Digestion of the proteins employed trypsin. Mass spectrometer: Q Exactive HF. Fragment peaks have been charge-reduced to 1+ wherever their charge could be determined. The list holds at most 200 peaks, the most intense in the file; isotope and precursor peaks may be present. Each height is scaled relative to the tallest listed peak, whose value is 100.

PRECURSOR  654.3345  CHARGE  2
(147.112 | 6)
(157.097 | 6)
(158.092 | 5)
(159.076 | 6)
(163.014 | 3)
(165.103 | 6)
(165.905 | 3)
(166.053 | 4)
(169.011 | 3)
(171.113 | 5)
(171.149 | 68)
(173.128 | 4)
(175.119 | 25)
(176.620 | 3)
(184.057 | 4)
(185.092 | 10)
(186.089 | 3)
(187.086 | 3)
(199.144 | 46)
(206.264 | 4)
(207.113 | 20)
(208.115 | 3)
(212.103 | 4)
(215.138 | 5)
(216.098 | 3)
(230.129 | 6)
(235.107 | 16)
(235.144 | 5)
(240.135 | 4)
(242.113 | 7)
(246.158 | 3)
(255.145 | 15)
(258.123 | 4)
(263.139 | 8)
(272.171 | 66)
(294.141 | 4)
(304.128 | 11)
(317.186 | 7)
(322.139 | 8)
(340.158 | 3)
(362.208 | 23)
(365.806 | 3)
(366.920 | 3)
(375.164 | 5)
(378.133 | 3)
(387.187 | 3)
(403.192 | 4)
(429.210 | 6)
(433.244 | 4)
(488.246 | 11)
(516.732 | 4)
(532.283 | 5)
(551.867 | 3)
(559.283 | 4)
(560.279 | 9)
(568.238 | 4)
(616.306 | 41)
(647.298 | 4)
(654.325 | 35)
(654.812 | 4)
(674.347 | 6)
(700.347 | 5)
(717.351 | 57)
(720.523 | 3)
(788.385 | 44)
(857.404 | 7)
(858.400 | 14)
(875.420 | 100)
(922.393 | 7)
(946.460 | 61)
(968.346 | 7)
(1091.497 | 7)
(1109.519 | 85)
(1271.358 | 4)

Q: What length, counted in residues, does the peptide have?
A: 13 residues.

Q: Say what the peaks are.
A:
- 175.119: y1 +R
- 272.171: y2 +P
- 488.246: y4 +SE
- 559.283: y5 +A
- 616.306: y6 +G
- 717.351: y7 +T
- 788.385: y8 +A
- 875.420: y9 +S
- 946.460: y10 +A
- 1109.519: y11 +Y
- 199.144: b2 +VV
- 362.208: b3 +Y
- 433.244: b4 +A
- 158.092: y1-NH3
- 255.145: y2-NH3
- 857.404: y9-H2O
- 858.400: y9-NH3
- 429.210: y9-H2O^2+
- 674.347: b7-H2O
- 171.149: a2
- 159.076: internal AS
- 207.113: internal YA-CO
- 216.098: internal GAS
- 235.107: internal YA
- 235.144: internal VY-CO
- 263.139: internal VY
- 304.128: internal YAS-H2O
- 322.139: internal YAS
- 208.115: internal YA-CO M+1

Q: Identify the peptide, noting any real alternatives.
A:
1. VVYASATGASEPR (confidence 99%)

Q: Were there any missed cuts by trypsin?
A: No, none.